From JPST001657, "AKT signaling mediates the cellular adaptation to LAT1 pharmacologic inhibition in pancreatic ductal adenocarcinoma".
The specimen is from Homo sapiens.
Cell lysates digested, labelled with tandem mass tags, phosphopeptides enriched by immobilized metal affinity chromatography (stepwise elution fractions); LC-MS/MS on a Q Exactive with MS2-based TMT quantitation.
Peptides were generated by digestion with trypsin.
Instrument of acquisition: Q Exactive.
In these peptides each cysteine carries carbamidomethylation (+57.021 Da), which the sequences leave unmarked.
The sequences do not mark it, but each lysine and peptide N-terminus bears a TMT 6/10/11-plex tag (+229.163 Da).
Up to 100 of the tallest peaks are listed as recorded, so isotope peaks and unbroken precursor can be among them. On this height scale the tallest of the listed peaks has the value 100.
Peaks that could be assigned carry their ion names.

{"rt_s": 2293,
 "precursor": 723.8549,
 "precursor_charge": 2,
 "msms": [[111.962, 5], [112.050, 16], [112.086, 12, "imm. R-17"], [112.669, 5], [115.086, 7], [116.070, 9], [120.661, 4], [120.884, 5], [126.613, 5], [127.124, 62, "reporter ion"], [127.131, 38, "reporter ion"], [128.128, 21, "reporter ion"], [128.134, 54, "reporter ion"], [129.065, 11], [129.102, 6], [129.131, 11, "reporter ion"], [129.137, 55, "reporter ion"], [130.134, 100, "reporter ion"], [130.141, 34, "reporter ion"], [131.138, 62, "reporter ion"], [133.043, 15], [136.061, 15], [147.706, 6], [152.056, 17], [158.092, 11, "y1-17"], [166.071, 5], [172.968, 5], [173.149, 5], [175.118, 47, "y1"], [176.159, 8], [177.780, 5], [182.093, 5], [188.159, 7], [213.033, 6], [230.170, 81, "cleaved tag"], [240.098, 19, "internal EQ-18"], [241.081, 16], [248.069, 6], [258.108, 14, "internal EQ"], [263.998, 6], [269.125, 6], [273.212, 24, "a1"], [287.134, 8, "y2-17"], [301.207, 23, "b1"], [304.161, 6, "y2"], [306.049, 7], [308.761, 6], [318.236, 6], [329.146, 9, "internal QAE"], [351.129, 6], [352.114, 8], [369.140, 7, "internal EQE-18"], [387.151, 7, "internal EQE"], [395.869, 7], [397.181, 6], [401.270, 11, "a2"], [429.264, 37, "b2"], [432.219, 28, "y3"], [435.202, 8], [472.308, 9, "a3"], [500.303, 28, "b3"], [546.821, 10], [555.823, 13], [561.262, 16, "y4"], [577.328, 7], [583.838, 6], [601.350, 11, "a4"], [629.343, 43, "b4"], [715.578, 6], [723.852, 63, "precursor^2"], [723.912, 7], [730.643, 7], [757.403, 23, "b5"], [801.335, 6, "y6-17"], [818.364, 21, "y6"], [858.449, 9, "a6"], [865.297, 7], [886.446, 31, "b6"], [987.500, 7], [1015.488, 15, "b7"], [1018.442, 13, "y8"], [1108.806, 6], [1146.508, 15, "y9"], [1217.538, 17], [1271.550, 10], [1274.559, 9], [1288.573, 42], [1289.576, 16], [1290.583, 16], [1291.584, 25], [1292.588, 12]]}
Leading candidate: AQAEQEEQER
P(correct): 99%
Other candidates: none
Modified residues: only the fixed ones
Formula: C55[13C]4H96N17[15N]O24
Calculated monoisotopic mass: 1445.6949 Da
Precursor error: +0.2 ppm
Explained intensity: 69%
Taxon: Homo sapiens
Observed mass: 1445.695 Da